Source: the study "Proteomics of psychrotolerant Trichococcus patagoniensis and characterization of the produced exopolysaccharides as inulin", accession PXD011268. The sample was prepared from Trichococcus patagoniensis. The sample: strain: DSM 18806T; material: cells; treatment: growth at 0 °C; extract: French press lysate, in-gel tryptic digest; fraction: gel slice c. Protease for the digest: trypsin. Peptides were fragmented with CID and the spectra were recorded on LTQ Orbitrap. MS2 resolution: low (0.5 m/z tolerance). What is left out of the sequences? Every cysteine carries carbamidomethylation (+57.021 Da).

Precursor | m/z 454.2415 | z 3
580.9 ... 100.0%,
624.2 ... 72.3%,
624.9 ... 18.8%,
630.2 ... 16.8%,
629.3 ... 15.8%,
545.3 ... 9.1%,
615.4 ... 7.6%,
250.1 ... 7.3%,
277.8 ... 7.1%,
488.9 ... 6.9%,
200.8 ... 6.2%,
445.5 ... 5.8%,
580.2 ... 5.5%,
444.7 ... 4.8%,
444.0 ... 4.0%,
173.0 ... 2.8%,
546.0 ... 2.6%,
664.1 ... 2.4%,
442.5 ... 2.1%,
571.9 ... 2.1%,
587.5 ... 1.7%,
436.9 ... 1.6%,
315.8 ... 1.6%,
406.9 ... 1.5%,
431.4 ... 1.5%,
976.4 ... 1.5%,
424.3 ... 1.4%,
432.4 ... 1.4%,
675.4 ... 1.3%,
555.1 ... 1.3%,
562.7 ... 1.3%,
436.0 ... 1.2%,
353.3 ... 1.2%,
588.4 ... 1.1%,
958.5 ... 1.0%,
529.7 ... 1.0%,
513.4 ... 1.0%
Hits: {"ISAIETAKENER": 0.99}
Modified residues: none
Chemical formula: C56H97N17O22
Monoisotopic mass: 1359.6994 Da
Mass error: +2.4 ppm
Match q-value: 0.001
Observed mass: 1359.703 Da
Order not shown by the fragments: E5-T6, A7-R12
Explained peaks:
580.9 ... 100.0% y10(2+),
624.2 ... 72.3% y11(2+),
624.9 ... 18.8% ?,
630.2 ... 16.8% ?,
629.3 ... 15.8% ?,
545.3 ... 9.1% y9(2+),
615.4 ... 7.6% b6,
250.1 ... 7.3% ?,
277.8 ... 7.1% ?,
488.9 ... 6.9% y8(2+),
200.8 ... 6.2% ?,
445.5 ... 5.8% ?,
580.2 ... 5.5% ?,
444.7 ... 4.8% ?,
444.0 ... 4.0% ?,
173.0 ... 2.8% a2,
546.0 ... 2.6% ?,
664.1 ... 2.4% ?,
442.5 ... 2.1% ?,
571.9 ... 2.1% y10-H2O(2+),
587.5 ... 1.7% ?,
436.9 ... 1.6% ?,
315.8 ... 1.6% ?,
406.9 ... 1.5% ?,
431.4 ... 1.5% ?,
976.4 ... 1.5% ?,
424.3 ... 1.4% ?,
432.4 ... 1.4% ?,
675.4 ... 1.3% ?,
555.1 ... 1.3% ?,
562.7 ... 1.3% ?,
436.0 ... 1.2% ?,
353.3 ... 1.2% ?,
588.4 ... 1.1% ?,
958.5 ... 1.0% ?,
529.7 ... 1.0% ?,
513.4 ... 1.0% ?